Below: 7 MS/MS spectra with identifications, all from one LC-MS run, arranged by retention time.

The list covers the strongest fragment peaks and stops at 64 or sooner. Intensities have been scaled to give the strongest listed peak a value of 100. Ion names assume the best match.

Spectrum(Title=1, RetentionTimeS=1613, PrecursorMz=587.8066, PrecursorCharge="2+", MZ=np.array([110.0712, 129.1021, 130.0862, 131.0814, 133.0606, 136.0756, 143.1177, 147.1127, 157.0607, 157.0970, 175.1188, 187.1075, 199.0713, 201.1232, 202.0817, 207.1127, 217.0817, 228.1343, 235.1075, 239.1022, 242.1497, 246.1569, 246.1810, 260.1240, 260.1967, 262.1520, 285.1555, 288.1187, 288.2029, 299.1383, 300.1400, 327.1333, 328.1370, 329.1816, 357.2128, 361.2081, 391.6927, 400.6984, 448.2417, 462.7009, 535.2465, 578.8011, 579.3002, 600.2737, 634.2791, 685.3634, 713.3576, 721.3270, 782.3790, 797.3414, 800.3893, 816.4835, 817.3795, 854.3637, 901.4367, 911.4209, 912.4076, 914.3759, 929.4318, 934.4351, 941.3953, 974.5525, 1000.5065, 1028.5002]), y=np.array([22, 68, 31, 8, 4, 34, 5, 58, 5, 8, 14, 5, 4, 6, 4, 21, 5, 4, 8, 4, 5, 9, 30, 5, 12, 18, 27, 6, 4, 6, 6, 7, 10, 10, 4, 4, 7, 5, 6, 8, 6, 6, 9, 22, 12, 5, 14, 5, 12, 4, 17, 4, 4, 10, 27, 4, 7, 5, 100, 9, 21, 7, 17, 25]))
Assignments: y1 147.1127; y2 246.1810; b5 600.2737; b6 713.3576; b7 800.3893; b7²⁺ 400.6984; b8 929.4318; b9 1028.5002; y1-H2O 129.1021; y1-NH3 130.0862; y3-H2O 357.2128; b7-H2O 782.3790; b7-H2O²⁺ 391.6927; b8-H2O 911.4209; b8-NH3 912.4076; a6 685.3634; a8 901.4367; a9 1000.5065; precursor-H2O²⁺ 578.8011; SE-H2O internal 199.0713; LS internal 201.1232; SE internal 217.0817
Sequence: RGEQELSEVK
Certainty: 99%
PTMs: none; Residues the ladder does not order: R1-E5

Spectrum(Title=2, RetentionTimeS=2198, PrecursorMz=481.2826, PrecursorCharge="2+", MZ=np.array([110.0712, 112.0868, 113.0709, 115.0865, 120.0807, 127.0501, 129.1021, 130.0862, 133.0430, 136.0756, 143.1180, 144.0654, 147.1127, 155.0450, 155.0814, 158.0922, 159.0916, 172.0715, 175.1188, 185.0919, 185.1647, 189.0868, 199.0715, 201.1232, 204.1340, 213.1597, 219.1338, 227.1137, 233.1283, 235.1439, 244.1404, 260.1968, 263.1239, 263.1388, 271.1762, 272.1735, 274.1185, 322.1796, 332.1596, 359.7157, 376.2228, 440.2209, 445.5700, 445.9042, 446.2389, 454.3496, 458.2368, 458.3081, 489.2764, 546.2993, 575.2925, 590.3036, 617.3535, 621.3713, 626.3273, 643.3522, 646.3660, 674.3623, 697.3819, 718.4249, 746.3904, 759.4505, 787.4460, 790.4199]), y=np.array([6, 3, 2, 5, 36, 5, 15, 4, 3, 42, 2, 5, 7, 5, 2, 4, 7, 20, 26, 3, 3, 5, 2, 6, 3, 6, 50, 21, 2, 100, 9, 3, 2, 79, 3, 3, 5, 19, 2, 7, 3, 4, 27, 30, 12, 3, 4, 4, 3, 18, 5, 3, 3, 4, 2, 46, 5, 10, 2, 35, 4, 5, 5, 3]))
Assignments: y1 175.1188; y4 458.3081; y5 621.3713; y6 718.4249; y6²⁺ 359.7157; b2 244.1404; b5 575.2925; b6 674.3623; b7 787.4460; y1-NH3 158.0922; y2-NH3 271.1762; b2-NH3 227.1137; a6 646.3660; a7 759.4505; PYA internal 332.1596; immonium R-NH3 112.0868; immonium Y 136.0756
Sequence: SRPYAVLR
Certainty: 99%
PTMs: none; Residues the ladder does not order: S1-R2

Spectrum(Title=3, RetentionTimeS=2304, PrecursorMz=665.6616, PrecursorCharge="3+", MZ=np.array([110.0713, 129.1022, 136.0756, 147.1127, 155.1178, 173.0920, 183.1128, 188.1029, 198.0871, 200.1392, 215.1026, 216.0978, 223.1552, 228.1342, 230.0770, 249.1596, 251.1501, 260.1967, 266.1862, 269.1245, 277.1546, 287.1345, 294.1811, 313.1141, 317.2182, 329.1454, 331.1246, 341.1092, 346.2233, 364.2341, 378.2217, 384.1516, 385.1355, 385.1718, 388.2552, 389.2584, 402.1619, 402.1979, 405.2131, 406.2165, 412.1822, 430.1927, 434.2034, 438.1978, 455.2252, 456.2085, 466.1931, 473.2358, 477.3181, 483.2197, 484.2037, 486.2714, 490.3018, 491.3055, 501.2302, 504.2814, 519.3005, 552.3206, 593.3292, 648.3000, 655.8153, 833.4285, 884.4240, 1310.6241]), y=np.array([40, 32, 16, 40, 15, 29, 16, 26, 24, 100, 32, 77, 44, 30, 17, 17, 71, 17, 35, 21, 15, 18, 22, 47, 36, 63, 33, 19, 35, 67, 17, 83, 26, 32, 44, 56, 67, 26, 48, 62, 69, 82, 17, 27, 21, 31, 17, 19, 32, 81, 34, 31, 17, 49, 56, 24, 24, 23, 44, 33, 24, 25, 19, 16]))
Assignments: y1 147.1127; y2 260.1967; y7 833.4285; y11 1310.6241; y11²⁺ 655.8153; y15²⁺ 884.4240; b2 228.1342; y1-H2O 129.1022; a2 200.1392; immonium H 110.0713
Sequence: NILENTPENHPDHSHLK
Certainty: 90%
PTMs: none; Residues the ladder does not order: N1-I2, L3-T6, P7-H10, P11-H15

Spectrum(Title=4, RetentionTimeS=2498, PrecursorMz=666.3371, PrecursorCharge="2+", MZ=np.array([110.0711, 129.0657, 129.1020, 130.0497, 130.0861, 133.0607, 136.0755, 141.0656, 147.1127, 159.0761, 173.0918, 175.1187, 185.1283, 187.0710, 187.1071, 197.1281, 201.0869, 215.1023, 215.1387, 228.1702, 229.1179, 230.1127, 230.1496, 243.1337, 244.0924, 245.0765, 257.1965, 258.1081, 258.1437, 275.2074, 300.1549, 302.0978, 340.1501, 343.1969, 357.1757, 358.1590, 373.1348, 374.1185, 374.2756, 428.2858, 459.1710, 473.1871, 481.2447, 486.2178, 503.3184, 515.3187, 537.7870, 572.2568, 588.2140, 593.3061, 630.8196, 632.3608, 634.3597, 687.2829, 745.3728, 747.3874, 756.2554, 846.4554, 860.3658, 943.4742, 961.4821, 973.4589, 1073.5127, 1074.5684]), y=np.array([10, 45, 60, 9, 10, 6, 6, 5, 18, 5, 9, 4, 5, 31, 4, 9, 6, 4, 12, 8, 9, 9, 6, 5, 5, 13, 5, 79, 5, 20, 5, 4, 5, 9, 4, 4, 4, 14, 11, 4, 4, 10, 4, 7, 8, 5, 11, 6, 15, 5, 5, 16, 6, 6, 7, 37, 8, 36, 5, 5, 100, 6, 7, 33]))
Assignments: y1 147.1127; y2 275.2074; y3 374.2756; y4 503.3184; y5 632.3608; y6 747.3874; y7 846.4554; y8 961.4821; y8²⁺ 481.2447; y9 1074.5684; y9²⁺ 537.7870; y11²⁺ 630.8196; b2 129.0657; b3 258.1081; b5 486.2178; y1-H2O 129.1020; y1-NH3 130.0861; y2-H2O 257.1965; y8-H2O 943.4742; y10-H2O²⁺ 593.3061; a3 230.1127; GE-CO internal 159.0761; GE internal 187.0710; DV-CO internal 187.1071; DV internal 215.1023; EI-CO internal 215.1387; VK internal 228.1702; ID internal 229.1179; EI internal 243.1337; DE internal 245.0765; GEI internal 300.1549; EID-H2O internal 340.1501; EID internal 358.1590; DEE internal 374.1185; DVDE internal 459.1710; VDEE internal 473.1871
Sequence: AGEIDVDEEVKK
Certainty: 99%
PTMs: none; Residues the ladder does not order: none

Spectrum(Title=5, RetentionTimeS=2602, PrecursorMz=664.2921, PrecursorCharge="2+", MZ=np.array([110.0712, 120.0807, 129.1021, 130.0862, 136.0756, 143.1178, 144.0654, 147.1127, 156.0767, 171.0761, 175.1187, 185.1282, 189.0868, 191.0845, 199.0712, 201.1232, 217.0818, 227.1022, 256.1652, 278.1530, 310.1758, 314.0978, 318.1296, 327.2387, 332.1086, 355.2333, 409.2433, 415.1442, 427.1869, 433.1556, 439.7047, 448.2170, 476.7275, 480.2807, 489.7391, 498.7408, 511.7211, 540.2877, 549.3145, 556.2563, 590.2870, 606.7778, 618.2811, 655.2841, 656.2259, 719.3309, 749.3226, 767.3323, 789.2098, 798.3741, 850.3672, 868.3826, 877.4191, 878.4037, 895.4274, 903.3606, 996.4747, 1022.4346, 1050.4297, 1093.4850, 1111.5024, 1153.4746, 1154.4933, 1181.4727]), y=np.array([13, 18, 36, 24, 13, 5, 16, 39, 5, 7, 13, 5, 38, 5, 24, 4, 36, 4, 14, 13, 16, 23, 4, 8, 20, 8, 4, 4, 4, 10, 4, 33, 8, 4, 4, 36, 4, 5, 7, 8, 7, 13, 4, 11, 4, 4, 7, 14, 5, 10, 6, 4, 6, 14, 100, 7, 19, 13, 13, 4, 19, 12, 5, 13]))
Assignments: y1 147.1127; y2 278.1530; y6 798.3741; y7 895.4274; y7²⁺ 448.2170; y8 996.4747; y8²⁺ 498.7408; y9 1111.5024; y9²⁺ 556.2563; y10²⁺ 606.7778; b2 217.0818; b3 332.1086; b4 433.1556; b8 903.3606; b9 1050.4297; b10 1181.4727; y1-H2O 129.1021; y1-NH3 130.0862; y7-NH3 878.4037; y7-NH3²⁺ 439.7047; y8-H2O²⁺ 489.7391; y9-H2O 1093.4850; b2-H2O 199.0712; b3-H2O 314.0978; b4-H2O 415.1442; a2 189.0868; a9 1022.4346; a10 1153.4746; precursor-H2O²⁺ 655.2841; TDT internal 318.1296; PGRC(cam)F internal 618.2811; PGRC(cam)FM internal 749.3226; immonium F 120.0807
Sequence: DTDTPGRC(cam)FMK
Certainty: 99%
PTMs: carbamidomethylation on C8; Residues the ladder does not order: G6-C8

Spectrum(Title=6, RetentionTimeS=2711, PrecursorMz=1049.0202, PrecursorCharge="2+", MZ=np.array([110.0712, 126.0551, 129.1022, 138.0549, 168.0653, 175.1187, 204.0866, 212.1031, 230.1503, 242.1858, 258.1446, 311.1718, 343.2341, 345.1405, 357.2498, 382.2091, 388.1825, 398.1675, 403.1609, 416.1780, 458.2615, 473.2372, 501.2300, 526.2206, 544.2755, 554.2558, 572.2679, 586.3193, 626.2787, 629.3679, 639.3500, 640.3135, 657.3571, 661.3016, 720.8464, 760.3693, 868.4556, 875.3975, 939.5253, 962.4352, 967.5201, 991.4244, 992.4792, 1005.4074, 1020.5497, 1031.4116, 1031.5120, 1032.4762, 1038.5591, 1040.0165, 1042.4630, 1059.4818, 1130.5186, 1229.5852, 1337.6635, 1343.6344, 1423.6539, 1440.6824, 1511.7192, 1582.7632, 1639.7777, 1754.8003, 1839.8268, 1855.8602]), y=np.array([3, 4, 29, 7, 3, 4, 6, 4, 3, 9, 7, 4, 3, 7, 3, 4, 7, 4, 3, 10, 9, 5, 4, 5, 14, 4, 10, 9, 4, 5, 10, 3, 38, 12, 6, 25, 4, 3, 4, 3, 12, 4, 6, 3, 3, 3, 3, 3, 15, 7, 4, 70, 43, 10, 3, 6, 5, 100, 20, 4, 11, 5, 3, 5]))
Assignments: y1 175.1187; y8 661.3016; y9 760.3693; y10 875.3975; y11 962.4352; y12 1059.4818; y13 1130.5186; y14 1229.5852; y15 1343.6344; y16 1440.6824; y16²⁺ 720.8464; y17 1511.7192; y18 1582.7632; y19 1639.7777; y20 1754.8003; y21 1855.8602; y22²⁺ 992.4792; b2 242.1858; b3 343.2341; b4 458.2615; b6 586.3193; b7 657.3571; b9 868.4556; b10 967.5201; b11 1038.5591; b14 1337.6635; y12-NH3 1042.4630; y16-NH3 1423.6539; b7-H2O 639.3500; b11-H2O 1020.5497; a10 939.5253; precursor-H2O²⁺ 1040.0165; PN internal 212.1031; KT internal 230.1503; PNV internal 311.1718; TDGA internal 345.1405; APNV internal 382.2091
Sequence: IKTDGAAPNVAPSDVGGGGGSNR
Certainty: 99%
PTMs: none; Residues the ladder does not order: G16-N22

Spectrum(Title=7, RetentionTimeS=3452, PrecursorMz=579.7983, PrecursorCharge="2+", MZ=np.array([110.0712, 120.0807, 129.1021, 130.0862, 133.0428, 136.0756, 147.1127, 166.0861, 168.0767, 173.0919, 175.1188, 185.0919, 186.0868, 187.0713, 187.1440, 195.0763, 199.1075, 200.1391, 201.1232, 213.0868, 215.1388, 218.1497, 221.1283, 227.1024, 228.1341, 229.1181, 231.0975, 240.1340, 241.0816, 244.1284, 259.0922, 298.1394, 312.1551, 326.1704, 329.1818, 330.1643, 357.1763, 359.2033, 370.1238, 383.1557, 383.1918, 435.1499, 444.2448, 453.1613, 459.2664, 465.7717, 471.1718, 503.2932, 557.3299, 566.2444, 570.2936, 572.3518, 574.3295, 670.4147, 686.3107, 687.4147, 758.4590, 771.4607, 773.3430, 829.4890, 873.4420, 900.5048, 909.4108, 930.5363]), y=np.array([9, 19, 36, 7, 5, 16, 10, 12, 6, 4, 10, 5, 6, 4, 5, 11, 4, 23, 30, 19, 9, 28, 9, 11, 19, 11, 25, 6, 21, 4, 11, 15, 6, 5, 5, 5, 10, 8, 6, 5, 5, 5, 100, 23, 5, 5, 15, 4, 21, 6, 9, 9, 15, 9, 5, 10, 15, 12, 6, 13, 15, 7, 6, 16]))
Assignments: y1 147.1127; y2 218.1497; y4 444.2448; y5 557.3299; y6 670.4147; y7 771.4607; y8 900.5048; b2 259.0922; y1-H2O 129.1021; y1-NH3 130.0862; y2-H2O 200.1391; y2-NH3 201.1232; y3-H2O 329.1818; y3-NH3 330.1643; b2-H2O 241.0816; b3-H2O 370.1238; b4-H2O 471.1718; a2 231.0975; PEA internal 298.1394
Sequence: EEETLIPEAK
Certainty: 99%
PTMs: none; Residues the ladder does not order: P7-E8
Apparently also in the isolation window: DITAALAAERK (2+, m/z 579.83): b2 229.1181; y4 503.2932; y5 574.3295; y6 687.4147; y8 829.4890; y9 930.5363

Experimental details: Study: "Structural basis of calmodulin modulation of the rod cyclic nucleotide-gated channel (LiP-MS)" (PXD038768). Species of origin: Bos taurus. Rod outer segments in LiP buffer, calmodulin titration, 5 min proteinase K or water, boiled, deoxycholate, TCEP/iodoacetamide, trypsin/Lys-C, C18 cleanup; Easy-nLC 1200 C18 120 min gradient, Orbitrap Exploris 480, 41-window DIA; pooled DDA for library. Sample details: material: rod outer segment membranes. The protease used was trypsin. Instrument used: Orbitrap Exploris 480. Fragmentation used: HCD.